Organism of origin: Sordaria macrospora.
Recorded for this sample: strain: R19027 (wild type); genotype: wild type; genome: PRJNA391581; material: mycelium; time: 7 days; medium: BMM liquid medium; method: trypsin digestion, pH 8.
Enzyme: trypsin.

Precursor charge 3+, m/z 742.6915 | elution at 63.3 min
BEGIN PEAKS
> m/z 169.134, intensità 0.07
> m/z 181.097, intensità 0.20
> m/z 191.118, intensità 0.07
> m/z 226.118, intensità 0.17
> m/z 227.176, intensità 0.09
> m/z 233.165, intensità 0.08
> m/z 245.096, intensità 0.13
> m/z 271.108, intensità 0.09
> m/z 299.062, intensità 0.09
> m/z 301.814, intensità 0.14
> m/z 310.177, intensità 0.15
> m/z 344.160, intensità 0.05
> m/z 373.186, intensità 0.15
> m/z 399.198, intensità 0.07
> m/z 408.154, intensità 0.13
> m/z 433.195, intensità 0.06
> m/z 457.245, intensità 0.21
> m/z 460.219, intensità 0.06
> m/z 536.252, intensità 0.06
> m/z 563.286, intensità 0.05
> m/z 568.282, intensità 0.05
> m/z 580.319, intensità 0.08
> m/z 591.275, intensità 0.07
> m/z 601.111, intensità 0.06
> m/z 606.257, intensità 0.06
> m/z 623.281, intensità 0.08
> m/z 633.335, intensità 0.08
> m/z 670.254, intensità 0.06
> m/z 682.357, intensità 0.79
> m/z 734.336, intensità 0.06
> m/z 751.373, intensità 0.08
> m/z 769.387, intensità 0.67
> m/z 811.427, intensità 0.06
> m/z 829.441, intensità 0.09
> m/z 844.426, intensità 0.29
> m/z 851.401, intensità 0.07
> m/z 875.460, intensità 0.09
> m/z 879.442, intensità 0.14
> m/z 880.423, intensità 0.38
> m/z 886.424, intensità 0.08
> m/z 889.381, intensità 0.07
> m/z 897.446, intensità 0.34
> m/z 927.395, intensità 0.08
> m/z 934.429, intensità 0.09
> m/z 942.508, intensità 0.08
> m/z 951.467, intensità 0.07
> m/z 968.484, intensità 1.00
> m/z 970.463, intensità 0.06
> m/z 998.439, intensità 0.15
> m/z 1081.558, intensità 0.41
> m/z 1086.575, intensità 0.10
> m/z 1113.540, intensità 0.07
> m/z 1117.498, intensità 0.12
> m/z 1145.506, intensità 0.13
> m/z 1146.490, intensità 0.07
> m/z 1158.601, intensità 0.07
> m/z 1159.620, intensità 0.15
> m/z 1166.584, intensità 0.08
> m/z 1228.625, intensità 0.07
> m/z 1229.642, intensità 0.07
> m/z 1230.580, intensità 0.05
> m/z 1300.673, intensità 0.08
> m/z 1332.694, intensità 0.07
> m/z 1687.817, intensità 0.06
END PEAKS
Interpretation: M[Oxidation]PYFDKEAFLAQSPQFYK (confidence 99%)
Chemical formula: C106H148N22O29S | Bond coverage: 12 of 17 | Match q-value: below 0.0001 | Source protein: Aspartate--tRNA ligase, cytoplasmic (SMACR_00193, A0A8S9A0Y6) | Protein's organism: Sordaria macrospora | Observed mass: 2225.053 Da
Fragment matches:
BEGIN PEAKS
> m/z 169.134, intensità 0.07 [unassigned]
> m/z 181.097, intensità 0.20 [b2-64]
> m/z 191.118, intensità 0.07 [unassigned]
> m/z 226.118, intensità 0.17 [int(PQ)]
> m/z 227.176, intensità 0.09 [unassigned]
> m/z 233.165, intensità 0.08 [unassigned]
> m/z 245.096, intensità 0.13 [b2]
> m/z 271.108, intensità 0.09 [unassigned]
> m/z 299.062, intensità 0.09 [unassigned]
> m/z 301.814, intensità 0.14 [unassigned]
> m/z 310.177, intensità 0.15 [y2]
> m/z 344.160, intensità 0.05 [b3-64]
> m/z 373.186, intensità 0.15 [int(PQF)]
> m/z 399.198, intensità 0.07 [unassigned]
> m/z 408.154, intensità 0.13 [b3]
> m/z 433.195, intensità 0.06 [unassigned]
> m/z 457.245, intensità 0.21 [y3]
> m/z 460.219, intensità 0.06 [int(SPQF)]
> m/z 536.252, intensità 0.06 [int(PQFY)]
> m/z 563.286, intensità 0.05 [unassigned]
> m/z 568.282, intensità 0.05 [y4-17]
> m/z 580.319, intensità 0.08 [unassigned]
> m/z 591.275, intensità 0.07 [unassigned]
> m/z 601.111, intensità 0.06 [unassigned]
> m/z 606.257, intensità 0.06 [b5-64]
> m/z 623.281, intensità 0.08 [unassigned]
> m/z 633.335, intensità 0.08 [unassigned]
> m/z 670.254, intensità 0.06 [b5]
> m/z 682.357, intensità 0.79 [y5]
> m/z 734.336, intensità 0.06 [unassigned]
> m/z 751.373, intensità 0.08 [y6-18]
> m/z 769.387, intensità 0.67 [y6]
> m/z 811.427, intensità 0.06 [unassigned]
> m/z 829.441, intensità 0.09 [unassigned]
> m/z 844.426, intensità 0.29 [unassigned]
> m/z 851.401, intensità 0.07 [unassigned]
> m/z 875.460, intensità 0.09 [unassigned]
> m/z 879.442, intensità 0.14 [y7-18]
> m/z 880.423, intensità 0.38 [y7-17]
> m/z 886.424, intensità 0.08 [unassigned]
> m/z 889.381, intensità 0.07 [unassigned]
> m/z 897.446, intensità 0.34 [y7]
> m/z 927.395, intensità 0.08 [b7]
> m/z 934.429, intensità 0.09 [b8-64]
> m/z 942.508, intensità 0.08 [unassigned]
> m/z 951.467, intensità 0.07 [y8-17]
> m/z 968.484, intensità 1.00 [y8]
> m/z 970.463, intensità 0.06 [unassigned]
> m/z 998.439, intensità 0.15 [b8]
> m/z 1081.558, intensità 0.41 [y9]
> m/z 1086.575, intensità 0.10 [unassigned]
> m/z 1113.540, intensità 0.07 [parent^2+]
> m/z 1117.498, intensità 0.12 [a9]
> m/z 1145.506, intensità 0.13 [b9]
> m/z 1146.490, intensità 0.07 [unassigned]
> m/z 1158.601, intensità 0.07 [unassigned]
> m/z 1159.620, intensità 0.15 [unassigned]
> m/z 1166.584, intensità 0.08 [unassigned]
> m/z 1228.625, intensità 0.07 [y10]
> m/z 1229.642, intensità 0.07 [unassigned]
> m/z 1230.580, intensità 0.05 [unassigned]
> m/z 1300.673, intensità 0.08 [unassigned]
> m/z 1332.694, intensità 0.07 [unassigned]
> m/z 1687.817, intensità 0.06 [unassigned]
END PEAKS
Apparently also in the isolation window: KGDLLGSGTISGPVPEESGSLLELSEGGKR, 4+, precursor 743.14. Ions: y6 633.335, b9 829.441, y8 875.460, b12 1086.575